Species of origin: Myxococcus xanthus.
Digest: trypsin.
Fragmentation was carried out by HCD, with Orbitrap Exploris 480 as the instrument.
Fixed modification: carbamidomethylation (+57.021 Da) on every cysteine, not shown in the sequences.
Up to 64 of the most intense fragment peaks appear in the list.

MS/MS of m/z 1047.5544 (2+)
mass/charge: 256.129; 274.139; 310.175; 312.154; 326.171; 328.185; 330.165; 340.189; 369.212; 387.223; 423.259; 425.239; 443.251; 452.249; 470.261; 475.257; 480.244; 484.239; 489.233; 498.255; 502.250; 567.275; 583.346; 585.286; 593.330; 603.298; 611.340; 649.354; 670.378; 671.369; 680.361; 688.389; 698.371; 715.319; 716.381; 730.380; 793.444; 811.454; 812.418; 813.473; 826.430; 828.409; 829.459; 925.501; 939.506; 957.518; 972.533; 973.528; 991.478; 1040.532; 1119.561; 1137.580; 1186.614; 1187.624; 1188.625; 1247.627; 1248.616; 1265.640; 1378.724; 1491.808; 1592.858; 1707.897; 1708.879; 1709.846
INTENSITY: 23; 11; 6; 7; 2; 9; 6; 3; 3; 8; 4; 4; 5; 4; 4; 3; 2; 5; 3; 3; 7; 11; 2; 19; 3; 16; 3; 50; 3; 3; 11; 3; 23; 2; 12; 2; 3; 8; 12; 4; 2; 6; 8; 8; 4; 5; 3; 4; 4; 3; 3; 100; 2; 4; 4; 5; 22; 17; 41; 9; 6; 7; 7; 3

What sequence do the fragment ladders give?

The precursor's neutral mass is 2093.094 Da, given m/z 1047.5544 and charge 2+.

From a start of water plus a proton (19.018), the y ions read from the C-terminal end:
y2 310.175: +291.157 = a gap consistent with K + Y
y3 423.259: +113.084 = L/I
y5 649.354: +226.095 = a gap consistent with E + P
y6 812.418: +163.064 = Y
y7 925.501: +113.083 = L/I
y8 1040.532: +115.031 = D
y9 1137.580: +97.048 = P
y10 1265.640: +128.060 = Q
y11 1378.724: +113.084 = L/I
y12 1491.808: +113.084 = L/I
y13 1592.858: +101.050 = T
From the last y ion to the intact peptide (MH+): 501.24 = an unassigned stretch

b series, reading in from the N-terminus, initial value a proton (1.007):
b 274.139: +273.132 = a gap consistent with C(+57.02) + L/I
b 387.223: +113.084 = L/I
b 502.250: +115.027 = D
b 603.298: +101.048 = T
b 716.381: +113.083 = L/I
b 829.459: +113.078 = L/I
b 957.518: +128.059 = Q

The steps fix <gap 273.132>LDTLLQPDLY<gap 226.095>L<gap 291.157>, where a mass stands for residues that they leave open. I and L are not distinguished.

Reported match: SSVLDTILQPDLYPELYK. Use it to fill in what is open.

Gap 273.132 -> SSV (273.132)
Gap 226.095 -> PE (226.095)
Gap 291.157 -> YK (291.158)
The whole peptide comes to 2093.093 Da, against 2093.094 measured.

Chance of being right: 99%
Annotation: 310.175 y2; 423.259 y3; 649.354 y5; 812.418 y6; 925.501 y7; 1040.532 y8; 1137.580 y9; 1265.640 y10; 1378.724 y11; 1491.808 y12; 1592.858 y13; 274.139 b3; 387.223 b4; 502.250 b5; 603.298 b6; 716.381 b7; 829.459 b8; 957.518 b9; 1119.561 y9-H2O; 1247.627 y10-H2O; 1248.616 y10-NH3; 256.129 b3-H2O; 369.212 b4-H2O; 484.239 b5-H2O; 585.286 b6-H2O; 698.371 b7-H2O; 811.454 b8-H2O; 939.506 b9-H2O; 688.389 a7; 312.154 int(LDT-H2O); 326.171 int(PDL); 328.185 int(VLD); 330.165 int(LDT); 340.189 int(PEL); 443.251 int(LDTI); 489.233 int(PDLY)